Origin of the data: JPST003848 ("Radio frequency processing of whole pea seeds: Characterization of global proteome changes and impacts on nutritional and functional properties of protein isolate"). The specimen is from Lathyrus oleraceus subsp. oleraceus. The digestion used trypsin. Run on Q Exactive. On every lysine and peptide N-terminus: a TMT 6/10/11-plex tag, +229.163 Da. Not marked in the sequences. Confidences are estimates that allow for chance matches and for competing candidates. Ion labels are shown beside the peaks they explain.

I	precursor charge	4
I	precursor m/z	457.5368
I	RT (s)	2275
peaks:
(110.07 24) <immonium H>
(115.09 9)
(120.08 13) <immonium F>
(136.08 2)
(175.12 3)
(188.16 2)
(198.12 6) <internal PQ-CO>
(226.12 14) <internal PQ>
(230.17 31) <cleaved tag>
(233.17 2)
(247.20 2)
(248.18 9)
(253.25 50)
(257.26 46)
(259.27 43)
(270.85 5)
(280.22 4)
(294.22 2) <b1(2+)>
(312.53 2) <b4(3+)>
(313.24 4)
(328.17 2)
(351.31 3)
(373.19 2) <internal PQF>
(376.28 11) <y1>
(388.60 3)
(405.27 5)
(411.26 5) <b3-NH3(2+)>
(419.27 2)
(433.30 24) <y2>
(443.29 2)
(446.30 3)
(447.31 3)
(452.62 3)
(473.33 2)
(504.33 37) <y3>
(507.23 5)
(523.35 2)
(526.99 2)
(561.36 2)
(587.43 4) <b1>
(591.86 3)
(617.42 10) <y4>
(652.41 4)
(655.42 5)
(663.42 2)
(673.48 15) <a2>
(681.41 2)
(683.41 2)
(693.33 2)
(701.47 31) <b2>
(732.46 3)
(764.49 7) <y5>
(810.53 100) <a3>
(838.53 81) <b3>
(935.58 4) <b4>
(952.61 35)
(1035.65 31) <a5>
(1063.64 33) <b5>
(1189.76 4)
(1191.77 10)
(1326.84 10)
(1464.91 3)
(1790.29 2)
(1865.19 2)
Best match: KNHPQFLAGK
ID confidence: 0.99
Formula: C76[13C]12H142N19[15N]3O19
Precursor error: +2.5 ppm
Intensity explained: 61%
Source protein: Cupin type-1 domain-containing protein (KIW84_024656, A0A9D5BCZ9)
Location: 365-374